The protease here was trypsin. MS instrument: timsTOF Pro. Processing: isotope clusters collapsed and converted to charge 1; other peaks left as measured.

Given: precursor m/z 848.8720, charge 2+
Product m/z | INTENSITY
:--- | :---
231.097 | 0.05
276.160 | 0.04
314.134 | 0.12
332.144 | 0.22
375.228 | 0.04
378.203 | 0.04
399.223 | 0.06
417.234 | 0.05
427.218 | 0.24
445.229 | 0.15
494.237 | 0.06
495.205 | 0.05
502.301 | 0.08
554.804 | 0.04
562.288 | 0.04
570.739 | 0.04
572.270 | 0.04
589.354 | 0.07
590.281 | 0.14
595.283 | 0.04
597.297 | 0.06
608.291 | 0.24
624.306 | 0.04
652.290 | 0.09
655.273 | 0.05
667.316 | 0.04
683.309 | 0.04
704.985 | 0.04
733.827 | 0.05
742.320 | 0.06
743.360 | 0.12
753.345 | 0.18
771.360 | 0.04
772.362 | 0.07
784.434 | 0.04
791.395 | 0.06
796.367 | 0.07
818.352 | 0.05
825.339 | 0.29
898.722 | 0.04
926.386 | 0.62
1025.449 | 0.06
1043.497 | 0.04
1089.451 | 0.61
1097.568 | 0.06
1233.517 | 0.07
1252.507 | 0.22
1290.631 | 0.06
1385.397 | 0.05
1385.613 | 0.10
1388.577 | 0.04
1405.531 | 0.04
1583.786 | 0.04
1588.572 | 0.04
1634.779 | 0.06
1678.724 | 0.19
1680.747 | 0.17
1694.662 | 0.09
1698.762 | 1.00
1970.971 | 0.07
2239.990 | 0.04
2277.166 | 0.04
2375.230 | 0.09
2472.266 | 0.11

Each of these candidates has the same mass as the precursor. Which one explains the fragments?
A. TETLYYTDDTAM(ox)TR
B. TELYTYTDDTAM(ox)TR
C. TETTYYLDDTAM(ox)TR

Best fit: A
Matched ions (b and y): 13 for A, 9 for B and 7 for C.

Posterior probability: 99%
Labelled peaks:
ion	m/z
b2+	231.097
b3-H2O+	314.134
b3+	332.144
internal TLY	378.203
a4+	417.234
b4-H2O+	427.218
b4+	445.229
y4+	494.237
b5-H2O+	590.281
y5+	595.283
b5+	608.291
y11++	683.309
y12++	733.827
a6+	743.360
b6-H2O+	753.345
b6+	771.360
y7+	825.339
y8+	926.386
y9-CH4SO+	1025.449
y9+	1089.451
y10+	1252.507